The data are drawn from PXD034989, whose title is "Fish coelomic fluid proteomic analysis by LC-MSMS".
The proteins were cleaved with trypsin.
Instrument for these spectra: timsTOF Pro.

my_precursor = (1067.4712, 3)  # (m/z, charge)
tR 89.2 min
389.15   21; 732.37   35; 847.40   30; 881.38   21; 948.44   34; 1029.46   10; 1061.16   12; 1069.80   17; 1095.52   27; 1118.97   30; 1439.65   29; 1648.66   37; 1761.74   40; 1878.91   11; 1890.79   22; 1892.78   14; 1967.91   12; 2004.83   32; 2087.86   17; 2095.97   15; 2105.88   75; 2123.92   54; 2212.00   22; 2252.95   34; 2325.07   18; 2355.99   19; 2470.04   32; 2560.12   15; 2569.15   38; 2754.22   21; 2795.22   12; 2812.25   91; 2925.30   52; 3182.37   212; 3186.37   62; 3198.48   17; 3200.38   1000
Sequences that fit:
- DC[Carbamidomethyl]LGGEDELDETDKAIENTFTDPMSEIR (confidence 99%)
PTMs: carbamidomethylation on C2
Molecular formula: C131H206N34O55S2
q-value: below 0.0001
Precursor neutral mass: 3199.392 Da
Order taken from the database: D1-C2, G4-E6, D7-E8, D10-A15, P23-R28
Peaks accounted for:
389.15   21 = b3; 732.37   35 = y6; 847.40   30 = y7; 881.38   21 = b16++; 948.44   34 = y8; 1029.46   10 = unassigned; 1061.16   12 = unassigned; 1069.80   17 = unassigned; 1095.52   27 = y9; 1118.97   30 = unassigned; 1439.65   29 = y12; 1648.66   37 = b15; 1761.74   40 = b16; 1878.91   11 = unassigned; 1890.79   22 = b17; 1892.78   14 = unassigned; 1967.91   12 = unassigned; 2004.83   32 = b18; 2087.86   17 = b19-H2O; 2095.97   15 = unassigned; 2105.88   75 = b19; 2123.92   54 = unassigned; 2212.00   22 = y19; 2252.95   34 = b20; 2325.07   18 = y20; 2355.99   19 = unassigned; 2470.04   32 = unassigned; 2560.12   15 = unassigned; 2569.15   38 = y22; 2754.22   21 = unassigned; 2795.22   12 = y25-NH3; 2812.25   91 = y25; 2925.30   52 = y26; 3182.37   212 = unassigned; 3186.37   62 = unassigned; 3198.48   17 = unassigned; 3200.38   1000 = parent